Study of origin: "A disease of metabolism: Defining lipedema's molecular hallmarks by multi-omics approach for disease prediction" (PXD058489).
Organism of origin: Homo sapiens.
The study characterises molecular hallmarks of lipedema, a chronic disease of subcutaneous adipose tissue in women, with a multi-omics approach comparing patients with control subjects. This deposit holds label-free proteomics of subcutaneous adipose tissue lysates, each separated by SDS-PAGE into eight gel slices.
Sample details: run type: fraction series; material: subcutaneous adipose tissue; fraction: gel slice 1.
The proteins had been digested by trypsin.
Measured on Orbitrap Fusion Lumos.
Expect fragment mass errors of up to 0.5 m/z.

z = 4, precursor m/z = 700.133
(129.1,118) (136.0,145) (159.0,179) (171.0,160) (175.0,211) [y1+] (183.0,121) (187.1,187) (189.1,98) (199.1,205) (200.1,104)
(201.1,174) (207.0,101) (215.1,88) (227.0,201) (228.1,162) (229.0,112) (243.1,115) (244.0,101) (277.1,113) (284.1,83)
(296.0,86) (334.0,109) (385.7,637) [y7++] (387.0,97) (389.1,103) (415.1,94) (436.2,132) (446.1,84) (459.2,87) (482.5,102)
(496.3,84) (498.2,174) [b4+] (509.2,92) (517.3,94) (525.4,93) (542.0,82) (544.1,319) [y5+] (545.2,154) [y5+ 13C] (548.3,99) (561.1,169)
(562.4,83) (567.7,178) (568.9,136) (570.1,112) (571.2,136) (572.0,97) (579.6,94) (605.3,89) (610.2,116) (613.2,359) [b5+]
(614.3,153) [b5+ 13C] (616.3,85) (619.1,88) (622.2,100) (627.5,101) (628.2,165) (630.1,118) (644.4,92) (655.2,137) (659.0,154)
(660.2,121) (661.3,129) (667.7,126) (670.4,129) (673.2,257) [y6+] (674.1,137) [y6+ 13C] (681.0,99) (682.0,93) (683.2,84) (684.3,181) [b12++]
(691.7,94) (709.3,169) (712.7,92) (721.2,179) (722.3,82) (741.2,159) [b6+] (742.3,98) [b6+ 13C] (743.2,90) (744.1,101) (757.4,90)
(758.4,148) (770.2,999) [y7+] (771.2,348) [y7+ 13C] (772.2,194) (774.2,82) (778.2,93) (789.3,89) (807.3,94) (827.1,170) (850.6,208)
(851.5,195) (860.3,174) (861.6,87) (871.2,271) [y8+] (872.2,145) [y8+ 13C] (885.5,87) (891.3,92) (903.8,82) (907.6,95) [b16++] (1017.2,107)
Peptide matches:
1. LRDIN[+0.9840]KVADDLLFEGLLTPEGAQIR [0.90]
Mods: deamidation on N5; Molecular formula: C124H205N33O40; Backbone bonds with an ion: 10 of 24; Protein match: Spectrin alpha chain, erythrocytic 1 (SPTA1, P02549); Taxon: Homo sapiens; Residues whose order the peaks leave open: L1-I4, V7-L12, F13-L16, G21-I24